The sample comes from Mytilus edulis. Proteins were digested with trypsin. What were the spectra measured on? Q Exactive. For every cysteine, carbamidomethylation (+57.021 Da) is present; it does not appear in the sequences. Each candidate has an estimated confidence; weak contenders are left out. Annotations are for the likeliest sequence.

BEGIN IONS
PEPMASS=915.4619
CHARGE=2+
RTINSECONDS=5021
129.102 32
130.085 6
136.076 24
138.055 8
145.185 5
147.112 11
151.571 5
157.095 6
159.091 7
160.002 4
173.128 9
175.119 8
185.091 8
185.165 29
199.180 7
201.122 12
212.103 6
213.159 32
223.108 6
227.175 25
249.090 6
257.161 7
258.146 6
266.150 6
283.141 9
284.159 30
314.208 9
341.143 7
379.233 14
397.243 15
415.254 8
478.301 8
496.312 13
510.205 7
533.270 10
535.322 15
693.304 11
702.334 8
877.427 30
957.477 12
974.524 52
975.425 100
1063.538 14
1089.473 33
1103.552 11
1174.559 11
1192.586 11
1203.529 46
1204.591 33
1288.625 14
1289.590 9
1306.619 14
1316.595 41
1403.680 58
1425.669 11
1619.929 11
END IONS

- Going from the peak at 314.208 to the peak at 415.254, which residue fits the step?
  Gap 101.046: threonine (T), residue mass 101.048.

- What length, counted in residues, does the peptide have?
  Residues: 16.

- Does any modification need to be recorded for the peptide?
  Negative.

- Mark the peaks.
  147.112 = y1 | 533.270 = y4 | 693.304 = y5 | 975.425 = y8 | 1089.473 = y9 | 1203.529 = y10 | 1316.595 = y11 | 213.159 = b2 | 314.208 = b3 | 415.254 = b4 | 129.102 = y1-H2O | 130.085 = y1-NH3 | 397.243 = b4-H2O | 496.312 = b5-H2O | 185.165 = a2 | 283.141 = NPA internal | 159.091 = imm(W)

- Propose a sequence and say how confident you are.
  IVTTVLNNPANCAEWK
Certainty: 99%
Lower-ranked matches: n/a

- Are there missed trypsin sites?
  No site was missed.

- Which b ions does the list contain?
  b2, b3 and b4.

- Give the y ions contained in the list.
  y1, y4, y5, y8, y9, y10 and y11.

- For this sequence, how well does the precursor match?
  That is an error of -2.7 ppm, since the calculated m/z is 915.4644.